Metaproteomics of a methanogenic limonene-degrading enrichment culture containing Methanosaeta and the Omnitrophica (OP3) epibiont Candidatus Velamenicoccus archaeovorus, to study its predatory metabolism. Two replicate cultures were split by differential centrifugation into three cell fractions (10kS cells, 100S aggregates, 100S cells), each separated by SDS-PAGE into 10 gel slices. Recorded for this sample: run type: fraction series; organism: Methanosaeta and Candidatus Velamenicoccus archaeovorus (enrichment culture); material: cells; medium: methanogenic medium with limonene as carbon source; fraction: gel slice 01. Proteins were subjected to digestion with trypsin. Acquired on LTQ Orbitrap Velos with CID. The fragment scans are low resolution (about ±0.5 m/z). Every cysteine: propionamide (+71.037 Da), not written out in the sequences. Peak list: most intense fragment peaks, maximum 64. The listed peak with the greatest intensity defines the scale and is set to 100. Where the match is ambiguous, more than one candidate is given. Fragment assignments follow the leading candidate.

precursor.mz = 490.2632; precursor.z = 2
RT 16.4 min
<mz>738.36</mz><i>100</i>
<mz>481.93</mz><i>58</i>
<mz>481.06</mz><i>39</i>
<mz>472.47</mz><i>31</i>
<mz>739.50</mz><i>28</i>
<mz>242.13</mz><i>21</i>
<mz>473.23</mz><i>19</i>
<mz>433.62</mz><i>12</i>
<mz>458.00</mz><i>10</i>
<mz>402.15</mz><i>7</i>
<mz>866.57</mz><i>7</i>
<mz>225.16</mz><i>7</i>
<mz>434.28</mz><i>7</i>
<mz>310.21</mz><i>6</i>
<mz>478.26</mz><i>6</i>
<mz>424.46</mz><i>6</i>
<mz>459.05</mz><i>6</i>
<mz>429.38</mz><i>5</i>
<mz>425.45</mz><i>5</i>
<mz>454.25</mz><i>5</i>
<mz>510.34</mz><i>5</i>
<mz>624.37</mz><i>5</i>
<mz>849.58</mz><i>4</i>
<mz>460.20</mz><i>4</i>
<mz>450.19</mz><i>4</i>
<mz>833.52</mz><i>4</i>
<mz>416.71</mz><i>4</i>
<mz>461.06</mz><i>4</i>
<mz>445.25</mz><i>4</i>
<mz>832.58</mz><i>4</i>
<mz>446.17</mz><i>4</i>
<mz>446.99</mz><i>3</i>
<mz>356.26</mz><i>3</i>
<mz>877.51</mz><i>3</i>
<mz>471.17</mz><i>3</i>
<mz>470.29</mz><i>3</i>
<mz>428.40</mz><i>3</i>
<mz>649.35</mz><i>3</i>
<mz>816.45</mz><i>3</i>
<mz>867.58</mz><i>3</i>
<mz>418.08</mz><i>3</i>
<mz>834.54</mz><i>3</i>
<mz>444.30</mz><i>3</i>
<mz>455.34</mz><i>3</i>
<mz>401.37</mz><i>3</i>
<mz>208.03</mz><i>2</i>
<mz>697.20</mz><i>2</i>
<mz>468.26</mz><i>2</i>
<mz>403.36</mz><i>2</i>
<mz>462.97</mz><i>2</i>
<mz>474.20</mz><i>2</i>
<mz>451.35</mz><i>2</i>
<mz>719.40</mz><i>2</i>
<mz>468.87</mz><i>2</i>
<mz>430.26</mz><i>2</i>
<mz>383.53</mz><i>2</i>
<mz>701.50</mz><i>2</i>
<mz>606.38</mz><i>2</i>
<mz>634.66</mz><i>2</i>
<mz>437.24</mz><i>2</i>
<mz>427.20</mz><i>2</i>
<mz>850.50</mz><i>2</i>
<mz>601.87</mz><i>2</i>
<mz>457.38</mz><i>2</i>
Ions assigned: y6 738.36; prec-H2O²⁺ 481.06; y6 13C 739.50; b2 242.13; y7²⁺ 433.62; b2-NH3 225.16; y2 310.21; y4 510.34; y5 624.37; b7 833.52; b3 356.26; b4 470.29; b7-NH3 816.45; b7 13C 834.54; y5-H2O 606.38
What it could be:
  IQNNSIYK	99%
Chemical formula: C43H70N12O14; Monoisotopic mass: 978.5134 Da; Matched intensity: 47%; Cleavages seen: 6 of 7; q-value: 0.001; Neutral mass: 978.512 Da